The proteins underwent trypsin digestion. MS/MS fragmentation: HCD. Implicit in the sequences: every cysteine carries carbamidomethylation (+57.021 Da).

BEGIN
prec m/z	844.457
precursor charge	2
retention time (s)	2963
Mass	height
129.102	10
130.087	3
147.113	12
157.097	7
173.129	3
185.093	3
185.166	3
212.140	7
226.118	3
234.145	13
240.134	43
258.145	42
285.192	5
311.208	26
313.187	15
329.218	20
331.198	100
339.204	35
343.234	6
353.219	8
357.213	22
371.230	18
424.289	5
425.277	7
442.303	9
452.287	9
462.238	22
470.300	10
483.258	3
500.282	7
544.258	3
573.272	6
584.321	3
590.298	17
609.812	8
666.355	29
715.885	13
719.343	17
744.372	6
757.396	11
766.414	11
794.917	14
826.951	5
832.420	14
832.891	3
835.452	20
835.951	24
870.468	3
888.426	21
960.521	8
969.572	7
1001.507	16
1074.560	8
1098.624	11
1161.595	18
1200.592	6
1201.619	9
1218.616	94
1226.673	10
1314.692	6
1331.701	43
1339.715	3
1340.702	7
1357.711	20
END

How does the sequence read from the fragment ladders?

The 2+ precursor at m/z 844.457 corresponds to a neutral mass of 1686.899 Da.

y ladder from the C-terminus, baseline water + proton = 19.018:
y1 147.113: +128.095 = K
y2 234.145: +87.032 = S
y3 331.198: +97.053 = P
y4 462.238: +131.040 = M
y5 590.298: +128.060 = Q
y6 719.343: +129.045 = E
y7 832.420: +113.077 = L/I
y8 960.521: +128.101 = K
y9 1074.560: +114.039 = N
y10 1161.595: +87.035 = S
y11 1218.616: +57.021 = G
y12 1331.701: +113.085 = L/I
From the final y ion to the whole peptide (MH+): 356.21 = a stretch of undetermined residues

In the b series, reading runs from the N-terminus and begins at a proton (1.007):
b? 157.097: +156.090 = a gap consistent with R, or G + V
b? 258.145: +101.048 = T
b? 357.213: +99.068 = V
b? 470.300: +113.087 = L/I
b? 969.572: +499.272 = a stretch of undetermined residues
b? 1098.624: +129.052 = E
b? 1226.673: +128.049 = Q
b? 1357.711: +131.038 = M
From the final b ion to the whole peptide (MH+ minus water): 312.19 = a gap consistent with R + R

Combined: {156.090}TVLGSNKLEQMPSK. These steps give only the mass of each gap. L is written for L/I.

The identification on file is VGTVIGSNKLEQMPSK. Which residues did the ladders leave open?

Gap 156.090 -> VG (156.090)
Total: 1686.897 Da calculated, 1686.899 Da from the precursor.

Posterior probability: 99%
What each peak is: 147.113 y1, 234.145 y2, 331.198 y3, 462.238 y4, 590.298 y5, 719.343 y6, 832.420 y7, 960.521 y8, 1074.560 y9, 1161.595 y10, 1218.616 y11, 609.812 y11++, 1331.701 y12, 666.355 y12++, 715.885 y13++, 766.414 y14++, 794.917 y15++, 157.097 b2, 258.145 b3, 357.213 b4, 470.300 b5, 969.572 b10, 1098.624 b11, 1226.673 b12, 1357.711 b13, 130.087 y1-NH3, 313.187 y3-H2O, 573.272 y5-NH3, 1200.592 y11-H2O, 1314.692 y12-NH3, 757.396 y14-H2O++, 240.134 b3-H2O, 339.204 b4-H2O, 452.287 b5-H2O, 1339.715 b13-H2O, 1340.702 b13-NH3, 129.102 a2, 329.218 a4, 442.303 a5, 835.452 p-H2O++, 835.951 p-NH3++, 185.093 int. PS, 353.219 int. KLE-H2O, 371.230 int. KLE